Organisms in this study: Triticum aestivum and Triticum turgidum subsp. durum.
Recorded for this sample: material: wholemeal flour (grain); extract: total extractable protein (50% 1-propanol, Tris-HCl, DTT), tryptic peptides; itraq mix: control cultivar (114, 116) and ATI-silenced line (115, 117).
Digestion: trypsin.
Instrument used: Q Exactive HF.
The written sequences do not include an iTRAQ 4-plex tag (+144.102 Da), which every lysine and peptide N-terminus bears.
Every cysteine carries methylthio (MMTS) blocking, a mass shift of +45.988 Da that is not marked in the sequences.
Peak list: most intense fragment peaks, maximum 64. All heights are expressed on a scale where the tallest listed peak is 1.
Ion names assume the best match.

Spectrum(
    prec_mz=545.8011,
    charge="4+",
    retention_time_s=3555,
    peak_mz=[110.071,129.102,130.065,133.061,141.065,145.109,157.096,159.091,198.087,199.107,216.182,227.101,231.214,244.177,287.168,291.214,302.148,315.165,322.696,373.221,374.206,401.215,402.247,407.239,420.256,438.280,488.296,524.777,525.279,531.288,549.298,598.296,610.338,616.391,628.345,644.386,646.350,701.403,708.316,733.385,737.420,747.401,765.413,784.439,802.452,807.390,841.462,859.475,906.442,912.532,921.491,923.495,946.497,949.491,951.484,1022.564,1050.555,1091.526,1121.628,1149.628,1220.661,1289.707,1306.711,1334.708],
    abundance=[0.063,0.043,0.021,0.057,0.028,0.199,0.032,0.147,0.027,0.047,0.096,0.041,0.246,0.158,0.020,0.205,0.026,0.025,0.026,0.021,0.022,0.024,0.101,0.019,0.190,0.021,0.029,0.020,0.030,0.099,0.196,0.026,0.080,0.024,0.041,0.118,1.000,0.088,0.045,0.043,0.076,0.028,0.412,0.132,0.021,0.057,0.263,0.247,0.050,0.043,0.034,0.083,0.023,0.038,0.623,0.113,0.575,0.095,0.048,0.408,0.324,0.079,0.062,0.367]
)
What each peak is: 110.071 = imm(H), 145.109 = tag ion, 159.091 = imm(W), 199.107 = internal-PE-CO, 216.182 = a1, 227.101 = internal-PE, 244.177 = b1, 291.214 = y1, 315.165 = y4-NH3^2, 374.206 = b5-H2O^2, 402.247 = y2-H2O, 420.256 = y2, 531.288 = y3-H2O, 549.298 = y3, 628.345 = y4-H2O, 646.350 = y4, 733.385 = y5, 737.420 = a5, 747.401 = b5-H2O, 765.413 = b5, 807.390 = internal-PWTHWV, 923.495 = a6, 951.484 = b6, 1022.564 = a7, 1050.555 = b7, 1121.628 = a8, 1149.628 = b8, 1220.661 = b9, 1306.711 = a10, 1334.708 = b10
First choice: VPWTHWVVANISPEEK 99%
Theoretical neutral mass: 2179.1670 Da
Precursor error: +3.8 ppm
Explained intensity: 74%
Precursor neutral mass: 2179.175 Da
Residues the ladder does not order: P2-H5
Looks chimeric with: VPFGVGTGVGG (2+, m/z 545.80): 133.061 = y2, 488.296 = b3, 644.386 = b5, 701.403 = b6, 802.452 = b7, 859.475 = b8